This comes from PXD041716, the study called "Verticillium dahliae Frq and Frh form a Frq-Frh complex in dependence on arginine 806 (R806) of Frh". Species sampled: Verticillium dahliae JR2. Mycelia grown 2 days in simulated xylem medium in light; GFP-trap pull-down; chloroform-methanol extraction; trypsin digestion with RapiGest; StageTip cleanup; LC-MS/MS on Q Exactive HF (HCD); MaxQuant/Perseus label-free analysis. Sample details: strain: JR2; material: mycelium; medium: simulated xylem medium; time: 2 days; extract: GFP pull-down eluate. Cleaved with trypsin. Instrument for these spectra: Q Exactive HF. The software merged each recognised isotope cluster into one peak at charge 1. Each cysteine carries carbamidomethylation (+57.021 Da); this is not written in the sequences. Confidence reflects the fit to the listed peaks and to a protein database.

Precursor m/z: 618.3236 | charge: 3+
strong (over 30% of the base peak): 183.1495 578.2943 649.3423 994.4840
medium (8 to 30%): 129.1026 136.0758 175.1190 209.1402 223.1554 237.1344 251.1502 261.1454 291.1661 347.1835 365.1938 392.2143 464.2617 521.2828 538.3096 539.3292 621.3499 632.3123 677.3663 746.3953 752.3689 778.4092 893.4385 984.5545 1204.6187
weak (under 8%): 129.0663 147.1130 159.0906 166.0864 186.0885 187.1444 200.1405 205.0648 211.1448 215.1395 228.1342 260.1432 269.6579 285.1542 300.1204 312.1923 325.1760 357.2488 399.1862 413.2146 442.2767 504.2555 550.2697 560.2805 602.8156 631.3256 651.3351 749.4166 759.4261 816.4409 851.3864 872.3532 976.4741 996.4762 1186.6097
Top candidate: HVQVGQPITDTVWTGSK
Posterior probability: 0.99
Modified residues: none
Calculated mass: 1851.9479 Da
Error: +0.6 ppm
Explained intensity: 75%
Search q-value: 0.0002
Precursor neutral mass: 1851.949 Da
Labelled peaks: 147.1130 -> y1 | 291.1661 -> y3 | 392.2143 -> y4 | 578.2943 -> y5 | 677.3663 -> y6 | 778.4092 -> y7 | 893.4385 -> y8 | 994.4840 -> y9 | 1204.6187 -> y11 | 602.8156 -> y11(2+) | 237.1344 -> b2 | 365.1938 -> b3 | 464.2617 -> b4 | 521.2828 -> b5 | 261.1454 -> b5(2+) | 649.3423 -> b6 | 325.1760 -> b6(2+) | 746.3953 -> b7 | 129.1026 -> y1-18 | 560.2805 -> y5-18 | 976.4741 -> y9-18 | 1186.6097 -> y11-18 | 347.1835 -> b3-18 | 504.2555 -> b5-17 | 631.3256 -> b6-18 | 632.3123 -> b6-17 | 209.1402 -> a2 | 621.3499 -> a6 | 183.1495 -> int. PI-28 | 186.0885 -> int. GQ | 187.1444 -> int. IT-28 | 200.1405 -> int. VQ-28 | 211.1448 -> int. PI | 215.1395 -> int. IT | 228.1342 -> int. VQ | 285.1542 -> int. QVG | 312.1923 -> int. PIT | 413.2146 -> int. QVGQ | 159.0906 -> immonium W